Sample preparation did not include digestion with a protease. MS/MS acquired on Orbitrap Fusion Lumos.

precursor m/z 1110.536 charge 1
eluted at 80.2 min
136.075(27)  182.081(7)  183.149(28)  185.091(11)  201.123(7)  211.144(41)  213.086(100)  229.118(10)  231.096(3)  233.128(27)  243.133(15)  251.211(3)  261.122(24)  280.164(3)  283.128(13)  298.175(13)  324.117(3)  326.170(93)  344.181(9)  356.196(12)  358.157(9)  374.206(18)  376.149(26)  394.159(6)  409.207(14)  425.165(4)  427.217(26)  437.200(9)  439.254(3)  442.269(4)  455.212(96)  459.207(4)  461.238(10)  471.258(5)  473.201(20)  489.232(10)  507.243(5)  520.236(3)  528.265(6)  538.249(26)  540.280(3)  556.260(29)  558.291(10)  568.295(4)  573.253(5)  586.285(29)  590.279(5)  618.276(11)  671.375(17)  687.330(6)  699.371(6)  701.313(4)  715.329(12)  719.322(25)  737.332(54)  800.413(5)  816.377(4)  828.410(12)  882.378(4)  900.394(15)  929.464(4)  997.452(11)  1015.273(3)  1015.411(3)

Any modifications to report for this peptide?
None to report.

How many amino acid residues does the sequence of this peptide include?
The peptide is 9 residues long.

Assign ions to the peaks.
imm. Y	136.08
y1+	182.08
a2+	183.15
b2+	211.14
y2+	283.13
internal PDL	326.17
internal LET	344.18
internal DLE	358.16
b3+	374.21
internal YPD	376.15
y3-H2O+	394.16
internal PDLE	455.21
internal DLET	459.21
b4+	471.26
internal PYPD	473.20
internal YPDL	489.23
y4-H2O+	507.24
internal PDLET	556.26
a5+	558.29
b5+	586.29
a6+	671.38
b6+	699.37
internal PYPDLE	715.33
y6-H2O+	719.32
y6+	737.33
a7+	800.41
b7+	828.41
y7-H2O+	882.38
y7+	900.39
b8+	929.46
y8+	997.45

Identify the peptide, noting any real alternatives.
LPYPDLETY
Certainty: 0.99

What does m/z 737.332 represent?
m/z 737.332 represents y6+, namely the last 6 residues (PDLETY), charge 1+.